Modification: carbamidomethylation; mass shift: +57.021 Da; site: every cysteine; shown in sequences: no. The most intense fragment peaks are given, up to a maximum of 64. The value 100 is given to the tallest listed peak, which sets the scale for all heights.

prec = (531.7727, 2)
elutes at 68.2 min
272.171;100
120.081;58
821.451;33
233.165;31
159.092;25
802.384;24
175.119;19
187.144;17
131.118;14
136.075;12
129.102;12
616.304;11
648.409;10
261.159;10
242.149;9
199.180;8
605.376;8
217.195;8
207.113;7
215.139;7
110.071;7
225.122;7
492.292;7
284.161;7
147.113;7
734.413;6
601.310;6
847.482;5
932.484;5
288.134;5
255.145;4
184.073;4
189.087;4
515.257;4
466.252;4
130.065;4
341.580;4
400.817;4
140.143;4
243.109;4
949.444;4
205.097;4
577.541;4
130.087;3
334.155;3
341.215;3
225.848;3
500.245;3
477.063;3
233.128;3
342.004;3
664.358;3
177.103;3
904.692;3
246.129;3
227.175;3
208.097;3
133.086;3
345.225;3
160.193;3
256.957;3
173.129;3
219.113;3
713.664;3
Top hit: LFWTQDPR
Confidence: 0.99
Modified residues: none
Elemental formula: C50H71N13O13
Calculated mass: 1061.5294 Da
Error: +1.3 ppm
Share of listed intensity explained: 50%
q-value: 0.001
Protein's organism: Phaffia rhodozyma
Precursor neutral mass: 1061.531 Da
Residues the ladder does not order: Q5-D6
Marked peaks:
272.171,y2
120.081,F immonium
233.165,a2
159.092,W immonium
802.384,y6
175.119,y1
616.304,y5
261.159,b2
288.134,internal WT
255.145,y2-NH3
515.257,y4
949.444,y7
334.155,internal FW

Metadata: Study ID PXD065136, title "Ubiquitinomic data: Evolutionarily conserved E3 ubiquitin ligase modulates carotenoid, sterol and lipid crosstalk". Origin (species): Phaffia rhodozyma. Conditions of this sample: strain: CBS 6938; material: cells; time: 12 h culture; extract: K-ε-GG ubiquitin remnant peptide enrichment. The protease used was trypsin. The mass spectrometer used was Q Exactive HF-X, with HCD as the fragmentation method.